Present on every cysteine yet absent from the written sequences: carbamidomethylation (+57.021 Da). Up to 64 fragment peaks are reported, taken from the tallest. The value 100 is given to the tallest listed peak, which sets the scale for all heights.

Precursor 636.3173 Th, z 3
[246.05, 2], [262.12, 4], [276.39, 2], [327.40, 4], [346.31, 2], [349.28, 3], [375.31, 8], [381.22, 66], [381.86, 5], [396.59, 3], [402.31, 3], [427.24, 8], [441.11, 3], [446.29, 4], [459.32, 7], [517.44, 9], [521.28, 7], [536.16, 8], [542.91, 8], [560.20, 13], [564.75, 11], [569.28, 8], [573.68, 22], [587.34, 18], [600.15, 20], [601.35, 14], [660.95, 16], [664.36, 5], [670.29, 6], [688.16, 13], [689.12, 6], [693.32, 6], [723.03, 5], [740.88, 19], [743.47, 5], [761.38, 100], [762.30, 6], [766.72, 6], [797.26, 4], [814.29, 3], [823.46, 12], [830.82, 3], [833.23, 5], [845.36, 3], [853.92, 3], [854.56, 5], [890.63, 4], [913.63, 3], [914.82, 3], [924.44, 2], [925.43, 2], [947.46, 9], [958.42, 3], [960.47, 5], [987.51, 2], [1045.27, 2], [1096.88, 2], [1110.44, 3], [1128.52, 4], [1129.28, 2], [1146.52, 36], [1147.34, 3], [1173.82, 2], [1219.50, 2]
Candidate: VTILCTGSQGEPM[Oxidation]AALSR
Certainty: high
Other contenders: none found
Monoisotopic mass: 1905.9288 Da; Precursor mass error: +0.6 ppm; Explained intensity: 65%; Backbone bonds with an ion: 11 of 17; Source protein: Ribonuclease J1 (rnjA, Q45493); Protein's organism: Bacillus subtilis; Neutral mass: 1905.930 Da
Fragment annotation: [(262.12, "y2"), (375.31, "y3"), (381.22, "y7++"), (427.24, "b4"), (446.29, "y4"), (517.44, "y5"), (564.75, "b11-H2O++"), (569.28, "b5-H2O"), (573.68, "b11++"), (587.34, "b5"), (660.95, "y13++"), (664.36, "y6"), (740.88, "y14++"), (743.47, "y7-H2O"), (761.38, "y7"), (762.30, "y7 isotope"), (823.46, "b16++"), (853.92, "y16++"), (947.46, "y9"), (960.47, "b9"), (1128.52, "b11-H2O"), (1146.52, "b11"), (1147.34, "b11 isotope"), (1219.50, "y12")]

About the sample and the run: The biological material was derived from Bacillus subtilis subsp. subtilis str. 168. Sample conditions: strain: 168; material: cells; medium: LB; extract: anti-FLAG affinity pull-down, in-gel tryptic digest. Proteolytic enzyme: trypsin. Instrument used: Q Exactive Plus. Fragment tolerance: 0.5 m/z.